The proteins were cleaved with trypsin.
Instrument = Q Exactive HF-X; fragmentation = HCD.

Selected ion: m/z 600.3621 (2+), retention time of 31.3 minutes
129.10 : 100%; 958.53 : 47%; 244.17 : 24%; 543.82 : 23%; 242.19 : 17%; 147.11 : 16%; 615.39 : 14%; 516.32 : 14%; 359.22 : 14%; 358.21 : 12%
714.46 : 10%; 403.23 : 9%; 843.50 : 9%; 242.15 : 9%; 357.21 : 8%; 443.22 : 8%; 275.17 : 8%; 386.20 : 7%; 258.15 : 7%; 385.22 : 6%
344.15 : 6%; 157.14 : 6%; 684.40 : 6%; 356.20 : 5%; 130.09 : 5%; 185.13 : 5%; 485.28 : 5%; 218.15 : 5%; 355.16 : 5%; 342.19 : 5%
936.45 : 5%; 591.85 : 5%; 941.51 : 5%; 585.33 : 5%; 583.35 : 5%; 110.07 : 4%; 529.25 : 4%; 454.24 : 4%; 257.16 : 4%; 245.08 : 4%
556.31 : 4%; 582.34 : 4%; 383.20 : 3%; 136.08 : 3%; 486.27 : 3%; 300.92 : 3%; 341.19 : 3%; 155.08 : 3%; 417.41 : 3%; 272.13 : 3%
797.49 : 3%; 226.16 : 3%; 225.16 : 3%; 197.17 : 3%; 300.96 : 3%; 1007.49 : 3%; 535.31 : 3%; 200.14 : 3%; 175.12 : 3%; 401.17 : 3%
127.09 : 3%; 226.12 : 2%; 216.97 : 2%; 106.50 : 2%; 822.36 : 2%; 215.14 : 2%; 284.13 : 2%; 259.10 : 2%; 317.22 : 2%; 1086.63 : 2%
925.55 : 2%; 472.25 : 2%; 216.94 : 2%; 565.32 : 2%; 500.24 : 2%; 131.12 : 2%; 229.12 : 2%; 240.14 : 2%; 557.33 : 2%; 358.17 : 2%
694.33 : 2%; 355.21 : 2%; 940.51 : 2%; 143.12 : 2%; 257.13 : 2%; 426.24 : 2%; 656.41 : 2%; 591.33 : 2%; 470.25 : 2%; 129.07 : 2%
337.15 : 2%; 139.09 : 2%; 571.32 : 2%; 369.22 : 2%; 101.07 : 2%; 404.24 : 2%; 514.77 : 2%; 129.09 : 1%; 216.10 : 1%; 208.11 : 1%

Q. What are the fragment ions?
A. y1 +K = 147.11 | y2 +Q = 275.17 | y3 +Q = 403.23 | y4 +I = 516.32 | y5 +V = 615.39 | y6 +V = 714.46 | y7 +E = 843.50 | y8 +D = 958.53 | y9 +K = 1086.63 | y9++ = 543.82 | b2 +LK = 242.19 | b5 +DEV = 585.33 | b6 +V = 684.40 | b7 +I = 797.49 | b8 +Q = 925.55 | y1-H2O = 129.10 | y1-NH3 = 130.09 | y2-H2O = 257.16 | y2-NH3 = 258.15 | y3-H2O = 385.22 | y3-NH3 = 386.20 | y8-H2O = 940.51 | y8-NH3 = 941.51 | y9-NH3++ = 535.31 | b2-NH3 = 225.16 | a5 = 557.33 | a6 = 656.41 | parent-NH3++ = 591.85 | int DEV = 344.15 | int DEVV = 443.22 | immonium Q = 101.07

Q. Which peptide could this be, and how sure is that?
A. LKDEVVIQQK [secure, 99%]

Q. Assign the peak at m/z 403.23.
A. m/z 403.23: y3, the last 3 residues (QQK), charge 1+.

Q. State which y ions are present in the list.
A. y1, y2, y3, y4, y5, y6, y7, y8 and y9.

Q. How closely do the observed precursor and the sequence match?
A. From the calculated m/z, 600.3533, an error of +14.6 ppm follows.